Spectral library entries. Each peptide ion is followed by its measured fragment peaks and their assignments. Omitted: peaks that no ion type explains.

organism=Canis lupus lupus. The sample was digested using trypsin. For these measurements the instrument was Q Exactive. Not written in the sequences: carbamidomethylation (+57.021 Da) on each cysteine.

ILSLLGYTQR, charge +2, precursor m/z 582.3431
84.045 5 Imm-Q-NH3
86.097 100 Imm-L/I
101.071 4 Imm-Q
136.075 13 Imm-Y
143.117 3 internal LG-CO
171.113 2 internal LG
173.128 10 internal LS-CO
175.119 10 y1
183.112 17 internal LS-H2O
199.180 42 a2
201.123 55 internal LS
227.175 23 b2
265.117 2 internal YT
296.196 17 b3-H2O
303.175 2 y2
314.206 17 b3
387.196 3 y3-NH3
399.296 3 a4
404.224 3 y3
409.279 6 b4-H2O
427.290 4 b4
567.288 5 y4
624.309 57 y5
737.391 33 y6
850.474 11 y7
920.481 2 y8-NH3
937.507 62 y8
1050.586 9 y9
Probability: 99%

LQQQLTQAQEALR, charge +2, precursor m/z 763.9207
175.118 16 y1
187.144 3 internal LT-CO
197.128 4 internal LT-H2O
200.102 6 internal QA
214.153 6 a2
215.139 3 internal LT
225.122 15 b2-NH3
242.148 52 b2
257.123 25 internal QQ
288.202 7 y2
342.211 6 a3
352.196 5 b3-H2O
353.180 12 b3-NH3
359.238 13 y3
370.207 31 b3
385.182 3 internal QQQ
471.254 9 y4-NH3
481.239 8 b4-NH3
488.281 15 y4
498.266 12 b4
611.350 6 b5
616.339 21 y5
634.339 33 y11-H2O²⁺
687.374 39 y6
698.367 14 y12-H2O²⁺
755.407 3 prec-NH3²⁺
798.408 8 y7-NH3
815.430 39 y7
899.462 4 y8-NH3
916.480 100 y8
1011.561 3 y9-H2O
1029.564 68 y9
1140.600 9 y10-NH3
1267.675 5 y11-H2O
1268.655 19 y11-NH3
1285.680 66 y11
1396.717 4 y12-NH3
Probability: 99%

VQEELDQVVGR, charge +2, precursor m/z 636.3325
101.071 5 Imm-Q
102.055 5 Imm-E
158.091 1 y1-NH3
175.118 8 y1
200.139 5 a2
211.107 20 b2-NH3
216.097 1 internal DQ-CO
228.133 45 b2
232.139 19 y2
241.080 7 internal EE-H2O
244.091 2 internal DQ
259.091 4 internal EE
331.207 14 y3
340.149 2 b3-NH3
357.175 11 b3
369.138 2 internal QEE-H2O
372.176 1 internal EEL
387.150 5 internal QEE
430.275 9 y4
468.207 2 b4-H2O
469.192 2 b4-NH3
486.218 5 b4
541.308 3 y5-NH3
558.333 25 y5
577.790 19 y10-H2O²⁺
656.334 2 y6-NH3
673.360 33 y6
714.328 2 b6
786.443 28 y7
897.474 3 y8-H2O
915.485 33 y8
1026.515 10 y9-H2O
1044.527 100 y9
1155.559 15 y10-NH3
1172.581 3 y10
Probability: 99%

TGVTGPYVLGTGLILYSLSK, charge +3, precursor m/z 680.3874
141.065 7 b2-H2O
147.112 9 y1
155.081 5 internal GP
159.076 25 b2
171.113 5 internal LG
173.128 6 internal VT-CO
198.087 7 internal GTG-H2O
199.180 9 internal LI-CO
201.123 10 internal VT
216.097 5 internal GTG
216.134 6 y2-H2O
227.174 9 internal LI
233.128 13 internal PY-CO
234.144 35 y2
249.159 17 internal LY-CO
251.102 5 internal YS
254.149 5 internal LGT-H2O
258.144 25 b3
261.124 13 internal PY
272.159 7 internal LGT
277.153 10 internal LY
284.197 7 internal GLI
318.144 11 internal GPY
329.180 4 internal LGTG
341.180 7 b4-H2O
346.174 10 internal LYS-H2O
347.227 14 y3
359.192 12 b4
360.191 11 internal PYV
364.185 9 internal LYS
416.210 8 b5
417.213 9 internal GPYV
419.190 8 internal TGPY
434.260 39 y4
530.297 6 internal PYVLG
597.321 79 y5
648.329 7 a7
658.318 22 b7-H2O
676.326 27 b7
710.407 100 y6
747.403 12 a8
757.381 22 b8-H2O
775.394 45 b8
823.490 68 y7
870.474 6 b9-H2O
888.477 10 b9
927.489 7 b10-H2O
936.572 16 y8
945.501 8 b10
993.599 33 y9
1085.557 16 b12-H2O
1094.650 16 y10
1103.566 20 b12
1133.652 21 y11-H2O
1151.664 53 y11
1216.660 12 b13
1246.748 24 y12-H2O
1264.741 16 y12
1345.792 7 y13-H2O
1363.832 4 y13
Probability: 99%